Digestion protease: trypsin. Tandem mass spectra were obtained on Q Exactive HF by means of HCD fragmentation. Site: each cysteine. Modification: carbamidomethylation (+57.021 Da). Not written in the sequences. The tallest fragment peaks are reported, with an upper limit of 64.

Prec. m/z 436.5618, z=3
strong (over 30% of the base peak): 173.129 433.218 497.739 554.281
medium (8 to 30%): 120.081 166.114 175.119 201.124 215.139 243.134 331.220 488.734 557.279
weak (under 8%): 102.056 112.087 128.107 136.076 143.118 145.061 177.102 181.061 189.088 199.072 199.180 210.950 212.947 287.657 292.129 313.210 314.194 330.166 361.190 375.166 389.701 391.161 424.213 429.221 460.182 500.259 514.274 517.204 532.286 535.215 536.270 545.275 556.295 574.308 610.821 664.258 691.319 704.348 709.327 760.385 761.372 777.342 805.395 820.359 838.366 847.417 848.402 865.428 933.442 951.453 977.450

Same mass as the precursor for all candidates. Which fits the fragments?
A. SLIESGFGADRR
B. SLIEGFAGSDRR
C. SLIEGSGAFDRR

Which one? A, SLIESGFGADRR. Compare the matched b and y ions: 14 for A, 10 for B and 11 for C.

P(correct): 99%
Peak annotations:
173.129  a2
554.281  y10^2
497.739  y9^2
433.218  y8^2
331.220  y2
201.124  b2
488.734  y9-H2O^2
175.119  y1
120.081  imm(F)
215.139  int(IE-CO)
243.134  int(IE)
166.114  y2^2
557.279  y5-NH3
848.402  y8-NH3
389.701  y7^2
313.210  y2-H2O
545.275  y10-H2O^2
761.372  y7-NH3
314.194  y2-NH3
865.428  y8
977.450  b10
847.417  y8-H2O
361.190  y6^2
704.348  y6-NH3
574.308  y5
391.161  int(FGAD)
424.213  y8-H2O^2
112.087  imm(R-NH3)
102.056  imm(E)
500.259  y4-NH3
330.166  int(IES)
429.221  y3-NH3
556.295  y5-H2O
610.821  y11^2
760.385  y7-H2O
292.129  int(SGF)
145.061  int(SG)
287.657  y5^2